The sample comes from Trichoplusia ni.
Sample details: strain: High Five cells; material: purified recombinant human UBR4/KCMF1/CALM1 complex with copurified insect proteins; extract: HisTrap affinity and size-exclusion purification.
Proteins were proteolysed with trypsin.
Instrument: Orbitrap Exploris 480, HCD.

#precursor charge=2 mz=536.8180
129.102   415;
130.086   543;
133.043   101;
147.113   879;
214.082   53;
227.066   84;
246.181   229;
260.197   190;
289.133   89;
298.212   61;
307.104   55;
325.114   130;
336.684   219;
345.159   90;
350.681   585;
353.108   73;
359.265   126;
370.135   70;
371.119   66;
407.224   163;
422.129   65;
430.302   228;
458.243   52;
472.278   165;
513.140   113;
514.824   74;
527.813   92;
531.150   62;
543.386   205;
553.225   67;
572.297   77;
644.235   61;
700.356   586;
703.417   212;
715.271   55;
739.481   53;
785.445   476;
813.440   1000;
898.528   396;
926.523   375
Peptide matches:
- (+57.02)-C(+57.02)VRVQLIK (prob. 60%)
Neutral mass: 1071.621 Da
Marked peaks: y1-H2O 129.102, y1-NH3 130.086, C(cam) immonium 133.043, y1 147.113, y2 260.197, a2 289.133, b5 2+ 350.681, b6 2+ 407.224, parent-H2O 2+ 527.813, b4 572.297, b5 700.356, y6-NH3 739.481, a6 785.445, b6 813.440, a7 898.528, b7 926.523